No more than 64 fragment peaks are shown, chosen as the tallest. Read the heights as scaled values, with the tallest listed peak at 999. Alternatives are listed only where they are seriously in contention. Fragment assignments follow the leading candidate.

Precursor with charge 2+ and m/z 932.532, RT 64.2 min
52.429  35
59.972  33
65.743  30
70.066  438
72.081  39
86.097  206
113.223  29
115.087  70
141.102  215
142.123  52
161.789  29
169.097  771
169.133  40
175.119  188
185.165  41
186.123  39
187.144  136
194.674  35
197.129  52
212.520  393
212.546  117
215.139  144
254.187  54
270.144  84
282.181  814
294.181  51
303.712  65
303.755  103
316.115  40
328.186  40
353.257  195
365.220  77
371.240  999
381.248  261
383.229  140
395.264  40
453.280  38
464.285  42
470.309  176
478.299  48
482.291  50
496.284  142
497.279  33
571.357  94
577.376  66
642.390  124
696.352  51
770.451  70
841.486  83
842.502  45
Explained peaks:
m/z 70.066: imm(P)
m/z 72.081: imm(V)
m/z 86.097: imm(L/I)
m/z 141.102: internal PA-CO
m/z 169.097: internal PA
m/z 175.119: y1
m/z 187.144: a2
m/z 197.129: b2-H2O
m/z 215.139: b2
m/z 270.144: internal TPA
m/z 282.181: internal PAL
m/z 294.181: b3-H2O
m/z 316.115: internal DEA
m/z 328.186: internal LVD
m/z 365.220: b4-H2O
m/z 371.240: y3
m/z 381.248: internal PALV
m/z 383.229: b4
m/z 453.280: y4-NH3
m/z 470.309: y4
m/z 478.299: b5-H2O
m/z 571.357: y5
m/z 577.376: b6-H2O
m/z 642.390: y6
m/z 770.451: y7
m/z 841.486: y8
Best candidate: LTPALVDEALAQATVPVR (confidence 0.99)
Monoisotopic mass: 1863.0466 Da

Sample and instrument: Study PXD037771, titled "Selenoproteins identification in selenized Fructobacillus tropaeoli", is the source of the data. Taxonomy: Fructobacillus tropaeoli. Sample details: strain: CRL 2034; material: cell-free extract; medium: MRSf; time: 24 h growth; extract: size-exclusion chromatography selenium peak fraction, trypsin digest. Enzyme used for proteolysis: trypsin. These are HCD spectra acquired on Q Exactive HF.